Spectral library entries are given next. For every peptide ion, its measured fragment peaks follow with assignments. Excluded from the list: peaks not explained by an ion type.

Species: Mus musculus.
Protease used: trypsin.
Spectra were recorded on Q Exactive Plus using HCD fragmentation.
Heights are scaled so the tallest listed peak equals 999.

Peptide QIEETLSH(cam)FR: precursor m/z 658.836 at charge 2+
  101.071;218 = a1
  102.055;320 = E immonium
  110.071;294 = H immonium
  120.081;298 = F immonium
  175.119;488 = y1
  214.155;779 = a2
  224.139;251 = b2-H2O
  225.122;184 = b2-NH3
  241.081;120 = int(EE-H2O)
  242.149;238 = b2
  243.133;136 = int(IE)
  259.092;168 = int(EE)
  322.186;263 = y2
  353.180;140 = b3-H2O
  354.165;119 = b3-NH3
  409.217;124 = y6++
  482.224;123 = b4-H2O
  516.267;242 = y3
  538.260;150 = y8++
  603.298;553 = y4
  649.828;606 = precursor-H2O++
  650.325;709 = precursor-NH3++
  716.386;417 = y5
  817.431;487 = y6
  946.471;425 = y7
  1057.502;132 = y8-H2O
  1075.514;999 = y8
Confidence: good, 90%